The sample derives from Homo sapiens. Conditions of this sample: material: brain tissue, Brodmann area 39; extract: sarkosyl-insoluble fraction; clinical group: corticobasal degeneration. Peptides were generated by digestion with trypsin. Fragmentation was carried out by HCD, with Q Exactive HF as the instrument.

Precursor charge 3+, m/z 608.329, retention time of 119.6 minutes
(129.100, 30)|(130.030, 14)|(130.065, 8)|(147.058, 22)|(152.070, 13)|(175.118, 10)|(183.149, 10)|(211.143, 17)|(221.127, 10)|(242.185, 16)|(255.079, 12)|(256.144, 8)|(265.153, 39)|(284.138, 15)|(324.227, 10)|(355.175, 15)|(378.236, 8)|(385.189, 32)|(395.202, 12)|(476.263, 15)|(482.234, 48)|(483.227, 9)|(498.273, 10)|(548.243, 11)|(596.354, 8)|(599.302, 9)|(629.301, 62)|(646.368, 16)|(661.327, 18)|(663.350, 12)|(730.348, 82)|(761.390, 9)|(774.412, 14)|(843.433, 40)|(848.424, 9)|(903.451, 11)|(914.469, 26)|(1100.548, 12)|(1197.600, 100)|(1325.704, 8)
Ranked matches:
1. C[Propionamide]PLLKPWALTFSYGR - 99%
Chemical formula: C87H131N21O20S
Monoisotopic mass: 1821.9600 Da
Bonds covered: 11 of 14
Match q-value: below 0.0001
Protein match: Fructose-bisphosphate aldolase A (ALDOA, P04075)
Measured neutral mass: 1821.965 Da
Fragment ions:
(129.100, 30) [unknown]|(130.030, 14) [unknown]|(130.065, 8) [unknown]|(147.058, 22) [a(1)]|(152.070, 13) [unknown]|(175.118, 10) [y(1)]|(183.149, 10) [internal PL-CO]|(211.143, 17) [internal PL]|(221.127, 10) [unknown]|(242.185, 16) [internal LK]|(255.079, 12) [unknown]|(256.144, 8) [internal PW-CO]|(265.153, 39) [unknown]|(284.138, 15) [internal PW]|(324.227, 10) [internal PLL]|(355.175, 15) [internal PWA]|(378.236, 8) [unknown]|(385.189, 32) [b(3)]|(395.202, 12) [y(3)]|(476.263, 15) [unknown]|(482.234, 48) [y(4)]|(483.227, 9) [unknown]|(498.273, 10) [b(4)]|(548.243, 11) [unknown]|(596.354, 8) [unknown]|(599.302, 9) [y(10)^2]|(629.301, 62) [y(5)]|(646.368, 16) [unknown]|(661.327, 18) [unknown]|(663.350, 12) [y(11)^2]|(730.348, 82) [y(6)]|(761.390, 9) [unknown]|(774.412, 14) [unknown]|(843.433, 40) [y(7)]|(848.424, 9) [unknown]|(903.451, 11) [unknown]|(914.469, 26) [y(8)]|(1100.548, 12) [y(9)]|(1197.600, 100) [y(10)]|(1325.704, 8) [y(11)]
Another precursor seems to contribute: RFDEILEASDGIMVAR [z=3] - y(4) 476.263, b(4) 548.243, y(6) 646.368, b(5) 661.327, y(7) 761.390, b(6) 774.412, y(8) 848.424, b(7) 903.451